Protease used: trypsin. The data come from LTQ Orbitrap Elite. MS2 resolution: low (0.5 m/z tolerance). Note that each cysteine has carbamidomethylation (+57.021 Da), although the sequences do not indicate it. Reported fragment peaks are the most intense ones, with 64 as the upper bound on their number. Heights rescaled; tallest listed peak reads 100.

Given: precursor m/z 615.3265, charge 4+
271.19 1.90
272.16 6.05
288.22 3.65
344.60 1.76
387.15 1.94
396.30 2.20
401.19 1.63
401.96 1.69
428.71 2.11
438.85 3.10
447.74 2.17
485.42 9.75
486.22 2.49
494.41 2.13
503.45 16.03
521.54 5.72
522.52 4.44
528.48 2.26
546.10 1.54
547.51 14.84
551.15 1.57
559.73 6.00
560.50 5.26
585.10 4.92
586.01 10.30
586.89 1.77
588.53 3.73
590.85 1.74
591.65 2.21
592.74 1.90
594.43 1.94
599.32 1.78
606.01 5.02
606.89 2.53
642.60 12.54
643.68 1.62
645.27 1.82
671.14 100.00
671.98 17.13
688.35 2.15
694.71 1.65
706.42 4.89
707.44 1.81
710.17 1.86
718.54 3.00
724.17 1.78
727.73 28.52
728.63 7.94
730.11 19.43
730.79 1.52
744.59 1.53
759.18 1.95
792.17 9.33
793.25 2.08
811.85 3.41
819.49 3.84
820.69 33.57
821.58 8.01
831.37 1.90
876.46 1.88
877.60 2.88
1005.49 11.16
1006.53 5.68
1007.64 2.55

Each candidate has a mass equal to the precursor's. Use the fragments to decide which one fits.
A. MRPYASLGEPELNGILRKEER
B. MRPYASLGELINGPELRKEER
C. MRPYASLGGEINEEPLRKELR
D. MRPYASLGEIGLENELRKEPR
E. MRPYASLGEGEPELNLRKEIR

D: MRPYASLGEIGLENELRKEPR.

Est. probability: 0.99
Ion assignments: 272.16 -> y2; 586.01 -> y9^2+; 642.60 -> y10^2+; 671.14 -> y11^2+; 727.73 -> y12^2+; 485.42 -> y12^3+; 792.17 -> y13^2+; 820.69 -> y14^2+; 547.51 -> y14^3+; 288.22 -> b2; 706.42 -> b6; 819.49 -> b7; 438.85 -> b8^2+; 1005.49 -> b9; 503.45 -> b9^2+; 559.73 -> b10^2+; 588.53 -> b11^2+; 730.11 -> b19^3+; 688.35 -> b6-18; 707.44 -> b6 iso1; 1006.53 -> b9 iso1